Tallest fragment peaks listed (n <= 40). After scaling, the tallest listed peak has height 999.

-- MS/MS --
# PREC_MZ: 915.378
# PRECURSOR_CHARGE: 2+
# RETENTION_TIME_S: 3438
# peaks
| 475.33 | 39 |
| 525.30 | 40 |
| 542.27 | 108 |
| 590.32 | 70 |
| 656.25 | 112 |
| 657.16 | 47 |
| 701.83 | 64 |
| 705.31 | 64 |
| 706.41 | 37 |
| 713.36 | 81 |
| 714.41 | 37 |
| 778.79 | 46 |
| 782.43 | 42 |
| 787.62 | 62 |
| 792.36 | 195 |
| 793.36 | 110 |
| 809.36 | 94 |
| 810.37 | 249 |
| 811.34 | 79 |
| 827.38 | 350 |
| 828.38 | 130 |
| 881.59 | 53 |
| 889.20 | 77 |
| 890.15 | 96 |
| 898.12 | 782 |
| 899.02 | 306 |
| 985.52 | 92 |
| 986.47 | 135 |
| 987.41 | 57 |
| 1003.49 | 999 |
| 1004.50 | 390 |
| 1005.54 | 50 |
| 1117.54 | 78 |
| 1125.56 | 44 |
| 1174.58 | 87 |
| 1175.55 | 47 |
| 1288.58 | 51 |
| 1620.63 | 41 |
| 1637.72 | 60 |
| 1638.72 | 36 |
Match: C(cam)LGN(-nh3)NNGNPNSDDNSVR
Chance of being right: 55%
Also possible: C(cam)LGNN(-nh3)NGNPNSDDNSVR 20%; something unlisted 25%
Assignments under the best match:
475.33 y4
590.32 y5
705.31 y6
792.36 y7
1003.49 y9
1117.54 y10
1174.58 y11
1288.58 y12
701.83 y13++
542.27 b5
656.25 b6
713.36 b7
827.38 b8
1125.56 b11
985.52 y9-H2O
986.47 y9-NH3
525.30 b5-NH3
809.36 b8-H2O
810.37 b8-NH3
1637.72 b16-H2O
657.16 b6 isotope
706.41 y6 isotope
714.41 b7 isotope
793.36 y7 isotope
811.34 b8-NH3 isotope
828.38 b8 isotope
987.41 y9-NH3 isotope
1004.50 y9 isotope
1175.55 y11 isotope

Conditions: The sample analysed here came from Amphora coffeiformis. Recorded for this sample: material: adhesive trail material. The enzyme used for digestion was trypsin. The technique used to fragment the peptides was CID. MS2 resolution: low (0.5 m/z tolerance).